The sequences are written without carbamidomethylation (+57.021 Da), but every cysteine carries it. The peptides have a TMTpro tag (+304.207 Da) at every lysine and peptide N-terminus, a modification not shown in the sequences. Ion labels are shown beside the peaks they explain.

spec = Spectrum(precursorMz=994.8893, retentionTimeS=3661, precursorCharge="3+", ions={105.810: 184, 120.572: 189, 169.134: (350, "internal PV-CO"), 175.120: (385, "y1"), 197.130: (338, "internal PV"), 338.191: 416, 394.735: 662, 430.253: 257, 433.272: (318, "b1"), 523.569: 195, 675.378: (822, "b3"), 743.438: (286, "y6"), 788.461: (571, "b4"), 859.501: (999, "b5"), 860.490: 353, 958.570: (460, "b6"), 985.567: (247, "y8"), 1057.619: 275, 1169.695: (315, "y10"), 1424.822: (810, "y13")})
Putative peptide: QQNLAVSESPVTPSALAELLNLLDR (good, 90%)
Theoretical neutral mass: 2981.6358 Da
Matched intensity: 70%
Bonds covered: 10 of 24
Taxon: Mus musculus
Measured neutral mass: 2981.646 Da

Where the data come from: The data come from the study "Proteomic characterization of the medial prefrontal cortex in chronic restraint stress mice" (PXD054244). Species: Mus musculus. Sample details: material: medial prefrontal cortex. The enzyme used for digestion was trypsin. Recorded on Orbitrap Fusion Lumos.